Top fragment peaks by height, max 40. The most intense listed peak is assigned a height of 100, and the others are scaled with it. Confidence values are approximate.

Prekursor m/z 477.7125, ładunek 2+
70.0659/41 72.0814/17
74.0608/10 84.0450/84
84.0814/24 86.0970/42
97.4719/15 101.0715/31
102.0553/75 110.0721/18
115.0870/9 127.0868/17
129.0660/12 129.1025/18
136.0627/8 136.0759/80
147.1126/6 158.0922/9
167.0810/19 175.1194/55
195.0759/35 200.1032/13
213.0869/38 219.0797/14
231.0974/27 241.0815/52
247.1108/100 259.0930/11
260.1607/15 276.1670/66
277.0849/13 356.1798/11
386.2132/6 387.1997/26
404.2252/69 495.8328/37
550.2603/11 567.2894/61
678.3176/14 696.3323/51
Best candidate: EEEYQTR (0.99)
Chemical formula: C39H59N11O17 | Theoretical neutral mass: 953.4090 Da | Error: +1.5 ppm | Share of listed intensity explained: 59% | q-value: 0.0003 | Measured neutral mass: 953.410 Da | Residues whose order the peaks leave open: none
Fragment assignments:
* 74.0608 = T immonium
* 84.0450 = E-18 immonium
* 101.0715 = Q immonium
* 102.0553 = a1
* 136.0759 = Y immonium
* 158.0922 = y1-17
* 175.1194 = y1
* 231.0974 = a2
* 241.0815 = b2-18
* 259.0930 = b2
* 276.1670 = y2
* 386.2132 = y3-18
* 387.1997 = y3-17
* 404.2252 = y3
* 550.2603 = y4-17
* 567.2894 = y4
* 678.3176 = y5-18
* 696.3323 = y5

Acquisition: Taxonomy: Mus musculus. Recorded for this sample: genotype: wild type. Digested with trypsin. The measurements used Q Exactive Plus as the mass spectrometer and HCD for fragmentation.